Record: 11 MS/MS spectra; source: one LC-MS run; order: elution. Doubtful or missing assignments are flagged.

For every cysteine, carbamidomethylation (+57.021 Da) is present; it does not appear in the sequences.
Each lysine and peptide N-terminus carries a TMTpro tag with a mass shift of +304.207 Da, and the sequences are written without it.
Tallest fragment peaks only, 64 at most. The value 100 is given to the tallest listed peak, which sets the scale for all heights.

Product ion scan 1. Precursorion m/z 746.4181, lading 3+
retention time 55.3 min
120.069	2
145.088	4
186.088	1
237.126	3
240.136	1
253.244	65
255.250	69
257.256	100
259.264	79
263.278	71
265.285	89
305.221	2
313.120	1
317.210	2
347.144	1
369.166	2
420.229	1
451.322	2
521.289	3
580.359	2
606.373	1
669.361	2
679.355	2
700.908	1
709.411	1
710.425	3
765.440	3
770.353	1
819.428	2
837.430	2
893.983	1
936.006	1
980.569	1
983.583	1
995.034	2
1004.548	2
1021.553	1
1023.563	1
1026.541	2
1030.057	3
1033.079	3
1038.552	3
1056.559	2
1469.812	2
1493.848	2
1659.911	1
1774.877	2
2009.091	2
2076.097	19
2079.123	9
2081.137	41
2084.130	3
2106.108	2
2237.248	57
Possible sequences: {"SESAASSTAKEEK": 0.90}
Formula: C76[13C]21H164N18[15N]6O34
Mass error: -2.0 ppm
Precursor neutral mass: 2236.232 Da
Order not fixed by the main ion series: S1-E2, S3-A4, A5-S6, S7-K10
Annotation: y1 at 451.322 | y2 at 580.359 | y3 at 709.411 | y7++ at 700.908 | b2 at 521.289 | b4 at 679.355 | b6 at 837.430 | b12++ at 893.983 | b6-H2O at 819.428 | precursor at 2237.248

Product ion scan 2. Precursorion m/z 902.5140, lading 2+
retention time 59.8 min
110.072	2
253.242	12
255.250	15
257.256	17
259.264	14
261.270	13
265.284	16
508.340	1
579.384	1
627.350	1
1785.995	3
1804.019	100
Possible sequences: {"ANHQEVLEAGK": 0.90}
Formula: C66[13C]14H132N18[15N]4O24
Mass error: -0.1 ppm
Precursor neutral mass: 1803.013 Da
Order not fixed by the main ion series: A1-H3, Q4-E8, G10-K11
Annotation: y2 at 508.340 | y3 at 579.384 | b3 at 627.350 | precursor at 1804.019 | imm. H at 110.072

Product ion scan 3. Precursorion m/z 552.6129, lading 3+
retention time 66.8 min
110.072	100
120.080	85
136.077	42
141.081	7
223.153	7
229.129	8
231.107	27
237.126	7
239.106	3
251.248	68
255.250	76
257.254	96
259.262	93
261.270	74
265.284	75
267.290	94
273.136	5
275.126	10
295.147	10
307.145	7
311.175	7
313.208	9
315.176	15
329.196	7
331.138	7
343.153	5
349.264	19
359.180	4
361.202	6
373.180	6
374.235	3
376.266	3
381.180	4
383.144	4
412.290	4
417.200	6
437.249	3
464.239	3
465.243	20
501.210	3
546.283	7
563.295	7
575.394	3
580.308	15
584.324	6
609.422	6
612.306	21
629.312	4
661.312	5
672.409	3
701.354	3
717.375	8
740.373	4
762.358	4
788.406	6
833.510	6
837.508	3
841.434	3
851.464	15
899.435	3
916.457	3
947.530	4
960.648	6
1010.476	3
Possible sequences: {"CFQQAHYEIR": 0.98}
Formula: C67[13C]7H111N19[15N]2O20S
Mass error: -2.5 ppm
Precursor neutral mass: 1654.817 Da
Order not fixed by the main ion series: Y7-R10
Annotation: y4 at 580.308 | y5 at 717.375 | y6 at 788.406 | y7 at 916.457 | b1 at 465.243 | b2 at 612.306 | b3 at 740.373 | y7-NH3 at 899.435 | a1 at 437.249 | a2 at 584.324 | AHYE internal at 501.210 | imm. H at 110.072 | imm. F at 120.080 | imm. Y at 136.077

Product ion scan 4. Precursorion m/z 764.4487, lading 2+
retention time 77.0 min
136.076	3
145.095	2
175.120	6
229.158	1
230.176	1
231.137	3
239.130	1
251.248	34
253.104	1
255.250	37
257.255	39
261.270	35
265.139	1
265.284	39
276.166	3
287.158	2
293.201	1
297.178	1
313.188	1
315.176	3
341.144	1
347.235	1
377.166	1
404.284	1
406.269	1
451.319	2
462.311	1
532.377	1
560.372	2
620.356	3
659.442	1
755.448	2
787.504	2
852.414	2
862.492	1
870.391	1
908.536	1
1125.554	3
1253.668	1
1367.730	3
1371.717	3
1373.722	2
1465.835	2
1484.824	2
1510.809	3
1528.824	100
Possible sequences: {"TVDIESQK": 0.90}
Formula: C54[13C]14H116N12[15N]4O22
Mass error: +1.8 ppm
Precursor neutral mass: 1526.883 Da
Order not fixed by the main ion series: T1-D3, I4-Q7
Annotation: y1 at 451.319 | y5 at 908.536 | b3 at 620.356 | precursor-H2O++ at 755.448
Likely also present: VGVVQYSTDTR/2 at m/z 764.91, with y1 at 175.120 | y2 at 276.166 | b3 at 560.372 | b4 at 659.442 | b5 at 787.504 | y7 at 870.391 | y10 at 1125.554 | b9 at 1253.668

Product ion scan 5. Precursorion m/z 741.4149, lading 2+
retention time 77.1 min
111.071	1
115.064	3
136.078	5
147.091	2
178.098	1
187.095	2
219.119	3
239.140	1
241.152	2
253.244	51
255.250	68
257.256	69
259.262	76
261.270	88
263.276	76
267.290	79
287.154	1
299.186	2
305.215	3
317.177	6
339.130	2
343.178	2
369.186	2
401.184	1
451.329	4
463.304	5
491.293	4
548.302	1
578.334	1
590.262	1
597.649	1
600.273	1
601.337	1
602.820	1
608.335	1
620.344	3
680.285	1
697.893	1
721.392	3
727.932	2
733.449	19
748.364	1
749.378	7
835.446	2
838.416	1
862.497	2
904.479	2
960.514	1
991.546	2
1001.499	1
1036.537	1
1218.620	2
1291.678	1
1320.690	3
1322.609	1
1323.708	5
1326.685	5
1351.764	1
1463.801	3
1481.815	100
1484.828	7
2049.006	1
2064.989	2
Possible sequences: {"WEEPGQK": 0.90}
Formula: C55[13C]14H106N12[15N]4O19
Mass error: -1.3 ppm
Precursor neutral mass: 1480.815 Da
Order not fixed by the main ion series: P4-K7
Annotation: y4 at 733.449 | y5 at 862.497 | y6 at 991.546 | b1 at 491.293 | b2 at 620.344 | b3 at 749.378 | a1 at 463.304 | a3 at 721.392 | intact tag at 305.215

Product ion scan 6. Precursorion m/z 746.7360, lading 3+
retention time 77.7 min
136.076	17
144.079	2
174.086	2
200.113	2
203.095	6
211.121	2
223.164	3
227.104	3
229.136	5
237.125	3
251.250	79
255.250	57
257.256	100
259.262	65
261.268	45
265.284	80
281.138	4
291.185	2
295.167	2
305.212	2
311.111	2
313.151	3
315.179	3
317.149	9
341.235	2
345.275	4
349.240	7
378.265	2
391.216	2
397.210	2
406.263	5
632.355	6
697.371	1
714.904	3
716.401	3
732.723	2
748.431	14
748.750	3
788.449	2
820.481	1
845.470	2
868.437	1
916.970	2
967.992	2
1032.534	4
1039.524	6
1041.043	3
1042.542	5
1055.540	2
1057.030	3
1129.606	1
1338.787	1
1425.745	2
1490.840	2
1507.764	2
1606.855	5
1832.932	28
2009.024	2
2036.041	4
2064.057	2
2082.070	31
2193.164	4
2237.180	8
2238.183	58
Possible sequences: {"TPEVGGYTYEKTER": 0.90}
Formula: C87[13C]14H158N20[15N]4O32
Mass error: +1.6 ppm
Precursor neutral mass: 2237.186 Da
Order not fixed by the main ion series: Y7-T8, Y9-E13
Annotation: y6 at 1129.606 | y8++ at 697.371 | y10 at 1507.764 | y11 at 1606.855 | y12++ at 868.437 | y13 at 1832.932 | y13++ at 916.970 | b1 at 406.263 | b3 at 632.355 | b5 at 788.449 | b6 at 845.470 | b13 at 2064.057 | b13++ at 1032.534 | y4-NH3 at 820.481 | a1 at 378.265 | precursor at 2238.183 | imm. Y at 136.076 | intact tag at 305.212

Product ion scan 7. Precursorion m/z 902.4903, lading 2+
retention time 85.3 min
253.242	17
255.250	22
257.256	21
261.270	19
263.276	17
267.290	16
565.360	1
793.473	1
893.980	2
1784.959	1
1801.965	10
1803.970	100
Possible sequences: {"QSGFTADDINK": 0.60}
Precursor neutral mass: 1802.966 Da
Annotation: y2 at 565.360 | y4 at 793.473 | precursor-NH3++ at 893.980 | precursor at 1803.970

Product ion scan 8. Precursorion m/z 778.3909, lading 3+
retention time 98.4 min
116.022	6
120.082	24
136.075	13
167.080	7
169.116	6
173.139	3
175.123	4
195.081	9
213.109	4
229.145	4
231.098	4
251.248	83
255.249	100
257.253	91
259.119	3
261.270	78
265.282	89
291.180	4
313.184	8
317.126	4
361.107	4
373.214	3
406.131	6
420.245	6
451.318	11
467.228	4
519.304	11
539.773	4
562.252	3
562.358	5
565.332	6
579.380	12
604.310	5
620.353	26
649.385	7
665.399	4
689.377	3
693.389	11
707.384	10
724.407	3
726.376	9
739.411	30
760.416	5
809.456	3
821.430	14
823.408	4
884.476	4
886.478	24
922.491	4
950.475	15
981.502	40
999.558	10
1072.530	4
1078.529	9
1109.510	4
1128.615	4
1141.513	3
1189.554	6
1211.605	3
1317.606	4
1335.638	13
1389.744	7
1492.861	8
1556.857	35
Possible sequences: {"SLGSECSDVIPSACDK": 0.90}
Formula: C84[13C]14H163N21[15N]4O35S2
Mass error: -1.2 ppm
Precursor neutral mass: 2332.151 Da
Order not fixed by the main ion series: S1-G3, E5-I10, P11-A13, C14-D15
Annotation: y1 at 451.318 | y3 at 726.376 | y6 at 981.502 | b3 at 562.358 | b4 at 649.385 | b5-H2O at 760.416

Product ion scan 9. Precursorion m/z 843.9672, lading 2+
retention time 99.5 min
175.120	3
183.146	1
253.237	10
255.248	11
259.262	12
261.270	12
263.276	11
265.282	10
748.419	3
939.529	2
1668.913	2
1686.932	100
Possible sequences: {"SGEAVPEGPLGTLR": 0.60}
Precursor neutral mass: 1685.920 Da
Annotation: y1 at 175.120 | y9 at 939.529 | b5 at 748.419 | precursor at 1686.932

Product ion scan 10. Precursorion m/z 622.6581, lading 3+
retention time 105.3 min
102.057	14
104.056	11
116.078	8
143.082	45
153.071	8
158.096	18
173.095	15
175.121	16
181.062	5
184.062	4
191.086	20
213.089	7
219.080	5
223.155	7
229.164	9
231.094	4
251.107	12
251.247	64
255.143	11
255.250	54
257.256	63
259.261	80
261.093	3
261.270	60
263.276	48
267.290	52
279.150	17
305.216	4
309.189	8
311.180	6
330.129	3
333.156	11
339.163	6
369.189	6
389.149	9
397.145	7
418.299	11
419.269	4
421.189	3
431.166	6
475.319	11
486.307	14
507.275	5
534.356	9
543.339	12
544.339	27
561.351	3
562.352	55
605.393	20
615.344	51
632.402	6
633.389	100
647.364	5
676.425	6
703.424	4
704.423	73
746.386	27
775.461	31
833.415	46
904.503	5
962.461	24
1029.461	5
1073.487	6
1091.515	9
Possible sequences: {"LGSAAAEESMETLPR": 0.99}
Formula: C72[13C]7H133N19[15N]2O28S
Mass error: -0.0 ppm
Organism: Cricetulus griseus
Precursor neutral mass: 1864.952 Da
Order not fixed by the main ion series: T12-P14
Annotation: y1 at 175.121 | y4 at 486.307 | y5 at 615.344 | y6 at 746.386 | y7 at 833.415 | y8 at 962.461 | y9 at 1091.515 | b1 at 418.299 | b2 at 475.319 | b3 at 562.352 | b4 at 633.389 | b5 at 704.423 | b6 at 775.461 | b7 at 904.503 | y2-NH3 at 255.143 | y9-H2O at 1073.487 | b3-H2O at 544.339 | a3 at 534.356 | a4 at 605.393 | AA internal at 143.082 | SM-CO internal at 191.086 | SM internal at 219.080 | AEE internal at 330.129 | intact tag at 305.216

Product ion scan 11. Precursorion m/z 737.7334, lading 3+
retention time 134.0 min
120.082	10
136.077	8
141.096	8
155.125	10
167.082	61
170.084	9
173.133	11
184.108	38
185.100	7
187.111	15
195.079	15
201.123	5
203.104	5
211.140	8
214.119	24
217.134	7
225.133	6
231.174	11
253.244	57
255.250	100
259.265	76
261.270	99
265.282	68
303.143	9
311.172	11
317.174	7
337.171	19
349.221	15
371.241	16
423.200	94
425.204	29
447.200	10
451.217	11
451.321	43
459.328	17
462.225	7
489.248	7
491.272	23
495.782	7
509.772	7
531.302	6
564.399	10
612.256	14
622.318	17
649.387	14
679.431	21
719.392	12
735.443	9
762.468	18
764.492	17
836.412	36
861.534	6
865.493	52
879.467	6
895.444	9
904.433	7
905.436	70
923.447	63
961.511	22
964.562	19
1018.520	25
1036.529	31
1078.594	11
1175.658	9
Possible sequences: {"ADMDVSLPNVEGDLK": 0.99}
Formula: C83[13C]14H161N19[15N]4O32S
Mass error: +1.5 ppm
Precursor neutral mass: 2210.178 Da
Order not fixed by the main ion series: A1-D2, D4-V5, E11-G12
Annotation: y1 at 451.321 | y2 at 564.399 | y3 at 679.431 | y5 at 865.493 | y6 at 964.562 | y7 at 1078.594 | y8 at 1175.658 | b2 at 491.272 | b3 at 622.318 | b5 at 836.412 | b6 at 923.447 | b7 at 1036.529 | b6-H2O at 905.436 | b7-H2O at 1018.520 | a6 at 895.444 | PNV internal at 311.172

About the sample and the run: The origin of the sample is Cricetulus griseus. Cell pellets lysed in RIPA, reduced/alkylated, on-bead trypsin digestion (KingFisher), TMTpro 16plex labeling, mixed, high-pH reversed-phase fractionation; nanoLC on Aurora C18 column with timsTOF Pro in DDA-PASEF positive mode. The sample: run type: fraction series; strain: CHO-K1 GS; material: cells; extract: tryptic peptides, high pH reversed-phase fraction; fraction: fraction 2. Digestion was done with trypsin. Instrument for these spectra: timsTOF Pro.